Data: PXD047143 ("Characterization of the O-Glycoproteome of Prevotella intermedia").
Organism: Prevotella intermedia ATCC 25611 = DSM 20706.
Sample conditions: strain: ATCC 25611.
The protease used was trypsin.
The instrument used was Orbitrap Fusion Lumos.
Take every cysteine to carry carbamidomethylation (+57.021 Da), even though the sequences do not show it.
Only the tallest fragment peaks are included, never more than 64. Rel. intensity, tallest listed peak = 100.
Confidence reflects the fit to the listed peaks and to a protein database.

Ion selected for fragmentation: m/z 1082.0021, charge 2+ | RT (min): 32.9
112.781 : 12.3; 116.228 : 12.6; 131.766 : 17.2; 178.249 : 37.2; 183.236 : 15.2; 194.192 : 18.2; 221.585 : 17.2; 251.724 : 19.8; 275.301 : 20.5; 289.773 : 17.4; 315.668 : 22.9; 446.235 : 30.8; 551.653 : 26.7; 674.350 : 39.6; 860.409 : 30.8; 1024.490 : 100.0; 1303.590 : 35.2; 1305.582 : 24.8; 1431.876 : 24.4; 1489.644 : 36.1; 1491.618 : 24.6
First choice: DQQVRP[Oxidation]SM[Oxidation]ITDADVEAEAR
Estimated probability: 35%
Peak assignments: y4+ 446.235, y6+ 674.350, y8+ 860.409, y18++ 1024.490, b11+ 1303.590, b13+ 1489.644